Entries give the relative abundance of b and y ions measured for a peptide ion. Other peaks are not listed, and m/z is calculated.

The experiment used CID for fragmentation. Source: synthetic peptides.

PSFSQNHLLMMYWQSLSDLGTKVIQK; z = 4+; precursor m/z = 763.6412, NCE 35
244.166 [1] [y(4)++]
258.501 [3] [y(7)+++]
275.171 [2] [y(2)]
332.160 [2] [b(3)]
358.737 [2] [y(6)++]
387.248 [2] [y(7)++]
388.255 [5] [y(3)]
399.680 [21] [b(7)++]
401.243 [4] [y(11)+++]
419.193 [2] [b(4)]
430.254 [2] [y(12)+++]
443.790 [13] [y(8)++]
456.222 [24] [b(8)++]
472.940 [2] [y(13)+++]
487.324 [8] [y(4)]
501.303 [4] [y(9)++]
512.764 [25] [b(9)++]
534.966 [5] [y(14)+++]
544.819 [5] [y(10)++]
547.251 [4] [b(5)]
578.284 [23] [b(10)++]
589.321 [6] [y(15)+++]
601.361 [8] [y(11)++]
615.419 [7] [y(5)]
633.001 [6] [y(16)+++]
643.805 [13] [b(11)++]
644.877 [27] [y(12)++]
661.294 [8] [b(6)]
676.681 [4] [y(17)+++]
708.906 [13] [y(13)++]
714.376 [8] [y(18)+++]
716.466 [12] [y(6)]
725.336 [18] [b(12)++]
752.071 [8] [y(19)+++]
773.488 [14] [y(7)]
797.757 [5] [y(20)+++]
798.353 [22] [b(7)]
801.946 [48] [y(14)++]
818.376 [12] [b(13)++]
835.771 [16] [y(21)+++]
855.747 [4] [b(22)+++]
878.457 [5] [y(22)+++]
882.405 [17] [b(14)++]
883.478 [68] [y(15)++]
886.572 [13] [y(8)]
888.770 [4] [b(23)+++]
907.468 [34] [y(23)+++]
911.437 [6] [b(8)]
925.921 [10] [b(15)++]
926.464 [12] [b(24)+++]
948.998 [48] [y(16)++]
956.491 [100] [y(24)+++]
969.151 [3] [b(25)+++]
982.463 [5] [b(16)++]
985.502 [94] [y(25)+++]
1001.599 [11] [y(9)]
1014.518 [69] [y(17)++]
1024.521 [15] [b(9)]
1025.979 [7] [b(17)++]
1071.060 [87] [y(18)++]
1083.493 [10] [b(18)++]
1088.631 [20] [y(10)]
1127.602 [18] [y(19)++]
1140.035 [2] [b(19)++]
1155.562 [7] [b(10)]
1168.546 [1] [b(20)++]
1196.132 [2] [y(20)++]
1201.715 [4] [y(11)]
1219.069 [2] [b(21)++]
1283.117 [2] [b(22)++]
1286.602 [6] [b(11)]
1288.747 [8] [y(12)]
1317.182 [1] [y(22)++]
1332.651 [3] [b(23)++]
1360.699 [1] [y(23)++]
1389.193 [3] [b(24)++]
1449.665 [5] [b(12)]

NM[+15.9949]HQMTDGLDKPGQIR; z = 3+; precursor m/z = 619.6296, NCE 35
262.086 [9] [b(2)]
285.672 [8] [y(5)++]
288.203 [3] [y(2)]
349.719 [23] [y(6)++]
380.149 [2] [b(6)++]
399.145 [6] [b(3)]
407.233 [6] [y(7)++]
416.262 [2] [y(3)]
437.663 [2] [b(7)++]
463.775 [2] [y(8)++]
466.173 [2] [b(8)++]
473.283 [8] [y(4)]
492.285 [71] [y(9)++]
522.716 [2] [b(9)++]
527.203 [9] [b(4)]
549.799 [5] [y(10)++]
570.336 [92] [y(5)]
580.229 [9] [b(10)++]
600.323 [20] [y(11)++]
644.276 [3] [b(11)++]
658.244 [5] [b(5)]
665.843 [14] [y(12)++]
692.803 [2] [b(12)++]
698.431 [8] [y(6)]
721.314 [17] [b(13)++]
729.872 [31] [y(13)++]
759.291 [3] [b(6)]
798.402 [100] [y(14)++]
813.458 [9] [y(7)]
841.885 [5] [b(15)++]
871.919 [2] [y(15)++]
874.318 [15] [b(7)]
931.340 [3] [b(8)]
983.563 [3] [y(9)]
1044.424 [9] [b(9)]
1159.451 [11] [b(10)]

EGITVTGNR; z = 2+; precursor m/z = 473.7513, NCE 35
187.071 [4] [b(2)]
289.162 [2] [y(2)]
300.155 [7] [b(3)]
324.177 [3] [y(6)++]
346.183 [26] [y(3)]
380.719 [2] [y(7)++]
401.203 [4] [b(4)]
447.231 [100] [y(4)]
500.271 [6] [b(5)]
546.299 [21] [y(5)]
601.319 [3] [b(6)]
647.347 [31] [y(6)]

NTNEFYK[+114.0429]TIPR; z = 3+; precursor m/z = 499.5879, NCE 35
175.119 [5] [y(1)]
216.098 [13] [b(2)]
243.655 [13] [y(4)++]
272.172 [85] [y(2)]
330.141 [2] [b(3)]
364.724 [63] [y(5)++]
385.256 [32] [y(3)]
446.256 [42] [y(6)++]
459.183 [11] [b(4)]
486.303 [100] [y(4)]
506.230 [9] [b(7)++]
519.790 [21] [y(7)++]
556.754 [9] [b(8)++]
584.311 [7] [y(8)++]
606.252 [12] [b(5)]
613.296 [7] [b(9)++]
641.333 [61] [y(9)++]
691.857 [25] [y(10)++]
728.441 [6] [y(5)]
769.315 [20] [b(6)]
891.505 [1] [y(6)]
1011.453 [2] [b(7)]
1112.501 [2] [b(8)]

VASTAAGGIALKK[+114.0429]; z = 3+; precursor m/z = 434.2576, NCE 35
171.113 [15] [b(2)]
251.671 [2] [y(3)++]
258.145 [5] [b(3)]
261.156 [6] [y(1)]
287.190 [20] [y(4)++]
343.732 [4] [y(5)++]
359.193 [2] [b(4)]
372.242 [30] [y(6)++]
389.251 [13] [y(2)]
400.753 [21] [y(7)++]
471.790 [13] [y(9)++]
501.267 [4] [b(6)]
502.335 [32] [y(3)]
520.809 [1] [b(12)++]
522.314 [8] [y(10)++]
558.288 [4] [b(7)]
565.830 [100] [y(11)++]
573.372 [49] [y(4)]
601.349 [13] [y(12)++]
615.310 [11] [b(8)]
686.456 [3] [y(5)]
728.394 [6] [b(9)]
743.477 [2] [y(6)]
799.431 [2] [b(10)]
800.499 [3] [y(7)]

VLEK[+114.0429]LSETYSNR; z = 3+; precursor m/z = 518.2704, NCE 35
175.119 [2] [y(1)]
213.160 [24] [b(2)]
270.132 [4] [y(4)++]
289.162 [4] [y(2)]
320.656 [11] [y(5)++]
342.202 [8] [b(3)]
349.216 [2] [b(5)++]
376.194 [44] [y(3)]
385.177 [3] [y(6)++]
392.732 [4] [b(6)++]
428.693 [11] [y(7)++]
457.253 [13] [b(7)++]
485.235 [15] [y(8)++]
507.777 [22] [b(8)++]
539.257 [29] [y(4)]
584.340 [4] [b(4)]
589.309 [16] [b(9)++]
606.304 [15] [y(9)++]
632.825 [4] [b(10)++]
640.305 [24] [y(5)]
670.826 [100] [y(10)++]
697.424 [15] [b(5)]
727.368 [20] [y(11)++]
769.348 [3] [y(6)]
784.456 [6] [b(6)]
856.380 [3] [y(7)]
913.499 [7] [b(7)]
969.464 [1] [y(8)]
1014.547 [2] [b(8)]

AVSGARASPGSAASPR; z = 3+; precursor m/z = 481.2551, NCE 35
171.113 [8] [b(2)]
258.145 [2] [b(3)]
272.172 [3] [y(2)]
294.659 [2] [y(6)++]
350.690 [9] [b(8)++]
359.204 [10] [y(3)]
371.696 [18] [y(8)++]
399.217 [2] [b(9)++]
415.212 [2] [y(9)++]
427.728 [7] [b(10)++]
430.241 [20] [y(4)]
471.244 [4] [b(11)++]
501.278 [7] [y(5)]
506.762 [12] [b(12)++]
528.781 [2] [y(11)++]
542.305 [9] [b(6)]
564.299 [3] [y(12)++]
585.797 [4] [b(14)++]
588.310 [4] [y(6)]
592.810 [7] [y(13)++]
613.342 [2] [b(7)]
636.326 [100] [y(14)++]
645.331 [2] [y(7)]
700.374 [9] [b(8)]
742.384 [5] [y(8)]

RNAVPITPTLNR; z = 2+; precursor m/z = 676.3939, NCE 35
271.151 [8] [b(2)]
326.200 [4] [b(6)++]
342.188 [17] [b(3)]
402.246 [4] [y(3)]
425.251 [4] [b(8)++]
441.257 [62] [b(4)]
505.803 [4] [y(9)++]
538.310 [21] [b(5)]
541.322 [8] [y(10)++]
589.338 [8] [b(11)++]
600.346 [25] [y(5)]
651.394 [33] [b(6)]
701.394 [8] [y(6)]
752.441 [67] [b(7)]
814.478 [8] [y(7)]
911.531 [100] [y(8)]
950.542 [17] [b(9)]
1010.599 [17] [y(9)]
1063.626 [21] [b(10)]
1081.636 [21] [y(10)]
1177.669 [58] [b(11)]
1195.679 [58] [y(11)]

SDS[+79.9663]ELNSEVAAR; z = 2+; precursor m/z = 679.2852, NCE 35
203.066 [7] [b(2)]
246.156 [22] [y(2)]
317.193 [67] [y(3)]
370.065 [4] [b(3)]
373.693 [4] [y(7)++]
416.262 [50] [y(4)]
430.235 [4] [y(8)++]
499.107 [10] [b(4)]
545.304 [31] [y(5)]
578.256 [6] [y(10)++]
612.191 [27] [b(5)]
632.336 [86] [y(6)]
635.769 [10] [y(11)++]
726.234 [18] [b(6)]
746.379 [100] [y(7)]
813.266 [6] [b(7)]
859.463 [40] [y(8)]
942.309 [8] [b(8)]
988.506 [13] [y(9)]
1041.377 [15] [b(9)]
1112.414 [7] [b(10)]
1155.504 [4] [y(10)]
1183.451 [13] [b(11)]

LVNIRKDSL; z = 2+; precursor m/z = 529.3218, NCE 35
213.160 [12] [b(2)]
219.134 [5] [y(2)]
327.203 [8] [b(3)]
334.161 [1] [y(3)]
362.745 [1] [b(6)++]
366.224 [2] [y(6)++]
420.259 [38] [b(7)++]
423.246 [64] [y(7)++]
440.287 [3] [b(4)]
462.256 [6] [y(4)]
463.775 [47] [b(8)++]
472.780 [100] [y(8)++]
596.388 [9] [b(5)]
618.357 [12] [y(5)]
724.483 [9] [b(6)]
731.441 [10] [y(6)]
839.510 [10] [b(7)]
845.484 [53] [y(7)]
926.542 [4] [b(8)]
944.552 [4] [y(8)]

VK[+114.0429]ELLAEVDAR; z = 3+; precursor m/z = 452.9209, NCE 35
175.119 [9] [y(1)]
230.629 [12] [y(4)++]
246.156 [56] [y(2)]
295.151 [27] [y(5)++]
330.669 [99] [y(6)++]
342.214 [4] [b(2)]
349.216 [38] [b(5)++]
361.183 [100] [y(3)]
384.734 [80] [b(6)++]
387.211 [5] [y(7)++]
443.753 [11] [y(8)++]
460.251 [86] [y(4)]
471.256 [4] [b(3)]
498.790 [83] [b(8)++]
508.275 [3] [y(9)++]
556.303 [22] [b(9)++]
584.340 [21] [b(4)]
589.294 [75] [y(5)]
591.822 [4] [b(10)++]
629.344 [2] [y(10)++]
660.331 [41] [y(6)]
697.424 [78] [b(5)]
768.461 [37] [b(6)]
897.504 [18] [b(7)]

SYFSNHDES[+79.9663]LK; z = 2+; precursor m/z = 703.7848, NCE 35
251.103 [19] [b(2)]
260.197 [17] [y(2)]
336.136 [1] [y(5)++]
368.656 [8] [b(6)++]
398.171 [20] [b(3)]
404.665 [3] [y(6)++]
426.170 [14] [b(7)++]
427.195 [19] [y(3)]
485.203 [13] [b(4)]
490.691 [10] [b(8)++]
505.203 [6] [y(8)++]
556.238 [25] [y(4)]
574.190 [14] [b(9)++]
578.737 [100] [y(9)++]
599.246 [15] [b(5)]
630.732 [13] [b(10)++]
660.269 [35] [y(10)++]
671.265 [56] [y(5)]
736.305 [17] [b(6)]
808.324 [15] [y(6)]
851.332 [45] [b(7)]
922.367 [8] [y(7)]
980.374 [24] [b(8)]
1009.399 [24] [y(8)]
1147.373 [4] [b(9)]
1156.467 [10] [y(9)]
1260.457 [6] [b(10)]
1319.530 [2] [y(10)]